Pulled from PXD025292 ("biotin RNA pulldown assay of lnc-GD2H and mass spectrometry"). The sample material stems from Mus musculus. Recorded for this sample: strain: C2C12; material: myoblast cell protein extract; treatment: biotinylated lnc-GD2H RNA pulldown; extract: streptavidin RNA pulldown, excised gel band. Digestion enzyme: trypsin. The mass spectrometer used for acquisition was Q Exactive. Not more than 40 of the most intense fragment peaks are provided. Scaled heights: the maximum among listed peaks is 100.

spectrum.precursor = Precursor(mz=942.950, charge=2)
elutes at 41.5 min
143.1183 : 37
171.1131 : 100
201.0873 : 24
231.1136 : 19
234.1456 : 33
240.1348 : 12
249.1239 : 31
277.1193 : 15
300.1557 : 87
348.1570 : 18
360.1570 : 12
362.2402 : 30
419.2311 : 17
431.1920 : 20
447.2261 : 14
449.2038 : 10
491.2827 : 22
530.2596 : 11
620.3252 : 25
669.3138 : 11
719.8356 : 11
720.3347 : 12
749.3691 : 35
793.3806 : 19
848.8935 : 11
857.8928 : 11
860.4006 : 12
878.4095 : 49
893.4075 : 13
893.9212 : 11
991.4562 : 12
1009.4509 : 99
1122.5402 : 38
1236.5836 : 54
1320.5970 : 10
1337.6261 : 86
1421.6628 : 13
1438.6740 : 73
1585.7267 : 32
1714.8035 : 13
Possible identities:
* VAEFTTNLMEEEEKSK (99%)
Mods: none | Elemental formula: C80H129N19O31S | Calculated mass: 1883.8823 Da | Explained intensity: 95% | Bond coverage: 14 of 15 | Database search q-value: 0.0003 | Source protein: Myosin-9 (Myh9, Q8VDD5) | Protein's organism: Mus musculus | Observed mass: 1883.885 Da | Residues whose order the peaks leave open: S15-K16
Ions assigned:
143.1183 : 37 = a2
171.1131 : 100 = b2
201.0873 : 24 = internal AE
231.1136 : 19 = internal FT-H2O
234.1456 : 33 = y2
240.1348 : 12 = ?
249.1239 : 31 = internal FT
277.1193 : 15 = internal EF
300.1557 : 87 = b3
348.1570 : 18 = internal AEF
360.1570 : 12 = ?
362.2402 : 30 = y3
419.2311 : 17 = a4
431.1920 : 20 = ?
447.2261 : 14 = b4
449.2038 : 10 = internal AEFT
491.2827 : 22 = y4
530.2596 : 11 = b5-H2O
620.3252 : 25 = y5
669.3138 : 11 = y11^2
719.8356 : 11 = y12^2
720.3347 : 12 = y12^2 iso1
749.3691 : 35 = y6
793.3806 : 19 = y13^2
848.8935 : 11 = y14-H2O^2
857.8928 : 11 = y14^2
860.4006 : 12 = y7-H2O
878.4095 : 49 = y7
893.4075 : 13 = y15^2
893.9212 : 11 = ?
991.4562 : 12 = y8-H2O
1009.4509 : 99 = y8
1122.5402 : 38 = y9
1236.5836 : 54 = y10
1320.5970 : 10 = y11-NH3
1337.6261 : 86 = y11
1421.6628 : 13 = y12-NH3
1438.6740 : 73 = y12
1585.7267 : 32 = y13
1714.8035 : 13 = y14